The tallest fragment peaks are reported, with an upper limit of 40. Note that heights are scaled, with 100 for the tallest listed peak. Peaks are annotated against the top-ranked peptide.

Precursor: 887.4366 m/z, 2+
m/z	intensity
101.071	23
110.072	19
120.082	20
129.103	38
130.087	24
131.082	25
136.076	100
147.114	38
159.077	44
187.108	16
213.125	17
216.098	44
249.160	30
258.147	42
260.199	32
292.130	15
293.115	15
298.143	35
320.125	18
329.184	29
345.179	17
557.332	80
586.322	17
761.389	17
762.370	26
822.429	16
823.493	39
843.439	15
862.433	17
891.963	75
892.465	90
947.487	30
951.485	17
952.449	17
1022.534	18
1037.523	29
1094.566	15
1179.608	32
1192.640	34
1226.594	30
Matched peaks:
147.114: y1 +K
260.199: y2 +I
951.485: y8
1179.608: y10 +DI
129.103: y1-H2O
130.087: y1-NH3
320.125: b3-H2O
120.082: Imm-F
136.076: Imm-Y
Call: SSYEKDIETANEFIK (confidence 0.90)
Modified residues: none
Chemical formula: C78H120N18O29
Explained intensity: 26%
Bonds covered: 4 of 14
Species: Saccharomyces cerevisiae
Neutral mass: 1772.859 Da

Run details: Sampled organism(s): Saccharomyces cerevisiae. The sample: material: mitochondria; genotype: fmp40 deletion; method: Orbitrap Exploris 480, DDA positive mode. Protein digestion was performed with trypsin. The fragments were produced by HCD.